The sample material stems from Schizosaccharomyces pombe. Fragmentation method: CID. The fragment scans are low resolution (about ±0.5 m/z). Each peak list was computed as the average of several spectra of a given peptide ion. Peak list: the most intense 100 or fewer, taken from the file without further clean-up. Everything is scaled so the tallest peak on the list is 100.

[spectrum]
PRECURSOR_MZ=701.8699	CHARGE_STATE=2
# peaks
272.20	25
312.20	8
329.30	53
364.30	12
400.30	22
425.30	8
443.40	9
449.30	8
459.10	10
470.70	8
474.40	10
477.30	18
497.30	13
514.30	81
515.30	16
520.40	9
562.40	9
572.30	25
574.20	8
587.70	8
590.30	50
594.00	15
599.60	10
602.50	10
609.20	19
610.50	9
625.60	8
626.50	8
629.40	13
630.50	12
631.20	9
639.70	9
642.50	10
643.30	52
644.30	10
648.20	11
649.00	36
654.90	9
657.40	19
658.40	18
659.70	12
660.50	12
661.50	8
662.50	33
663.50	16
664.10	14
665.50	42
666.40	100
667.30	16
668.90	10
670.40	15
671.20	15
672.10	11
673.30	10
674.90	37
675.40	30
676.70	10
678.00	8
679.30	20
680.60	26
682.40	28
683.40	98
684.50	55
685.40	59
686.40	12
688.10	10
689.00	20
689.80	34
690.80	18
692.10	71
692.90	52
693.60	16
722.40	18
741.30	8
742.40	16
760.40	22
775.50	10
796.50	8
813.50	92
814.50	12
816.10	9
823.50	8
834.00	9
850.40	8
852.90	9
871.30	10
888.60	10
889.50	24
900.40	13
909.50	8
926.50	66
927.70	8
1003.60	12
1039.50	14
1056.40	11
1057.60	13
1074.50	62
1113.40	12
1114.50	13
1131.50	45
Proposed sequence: TDFILLGENAGPR [0.99]
Elemental formula: C62H99N17O20 | Calculated mass: 1401.7252 Da | Share of listed intensity explained: 40% | Source protein: Replication factor C subunit 1 (rfc1, O60182) | Residues: 279-291
Fragment annotation: [(813.50, "y8"), (514.30, "y5"), (926.50, "y9"), (1074.50, "b10"), (685.40, "b6-H2O"), (329.30, "y3"), (643.30, "y6"), (590.30, "b5"), (1131.50, "b11"), (272.20, "y2"), (572.30, "b5-H2O"), (889.50, "b8"), (400.30, "y4"), (760.40, "b7"), (477.30, "b4"), (515.30, "y5 isotope"), (742.40, "b7-H2O"), (594.00, "y11^2"), (1039.50, "y10"), (497.30, "y5-NH3"), (1003.60, "b9"), (814.50, "y8 isotope"), (364.30, "b3"), (686.40, "b6-H2O isotope"), (644.30, "y6 isotope"), (562.40, "a5"), (520.40, "y10^2"), (312.20, "y3-NH3"), (449.30, "a4"), (909.50, "y9-NH3")]